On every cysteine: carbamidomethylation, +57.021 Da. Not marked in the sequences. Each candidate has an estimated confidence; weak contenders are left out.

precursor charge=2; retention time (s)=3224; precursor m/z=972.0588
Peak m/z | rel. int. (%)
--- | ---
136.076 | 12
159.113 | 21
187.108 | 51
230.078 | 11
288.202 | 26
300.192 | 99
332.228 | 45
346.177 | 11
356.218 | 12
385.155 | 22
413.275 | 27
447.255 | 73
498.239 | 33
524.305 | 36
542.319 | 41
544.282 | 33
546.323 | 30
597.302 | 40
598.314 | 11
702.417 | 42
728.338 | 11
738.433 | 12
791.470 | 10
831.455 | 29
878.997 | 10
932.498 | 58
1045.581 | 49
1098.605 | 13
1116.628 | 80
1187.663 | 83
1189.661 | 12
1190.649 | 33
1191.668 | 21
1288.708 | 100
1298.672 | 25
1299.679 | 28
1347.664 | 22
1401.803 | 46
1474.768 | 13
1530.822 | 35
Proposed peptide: SVLLELTAALTEGVVN[+0.9840]GKK
Match confidence: very strong
Modified residues: deamidation on N16
Elemental formula: C86H151N21O29
Calculated mass: 1942.0987 Da
Mass error: +2.3 ppm
Backbone bonds with an ion: 14 of 18
Organism: Homo sapiens
Order not fixed by the main ion series: S1-V2, G13-V14, G17-K19
Assigned peaks:
332.228 → y3
447.255 → y4
546.323 → y5
702.417 → y7
831.455 → y8
932.498 → y9
1045.581 → y10
1116.628 → y11
1187.663 → y12
1288.708 → y13
1401.803 → y14
1530.822 → y15
878.997 → y17^2
187.108 → b2
300.192 → b3
413.275 → b4
542.319 → b5
1098.605 → y11-18
524.305 → b5-18
738.433 → b7-18
159.113 → a2
356.218 → int LLE

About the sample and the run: The biological source of the sample is Homo sapiens. Sample conditions: run type: fraction series; strain: Hep3B; material: cells; health: hepatocellular carcinoma; method: Q Exactive, data-dependent LC-MS/MS; fraction: fraction 18. Fragmentation used: HCD.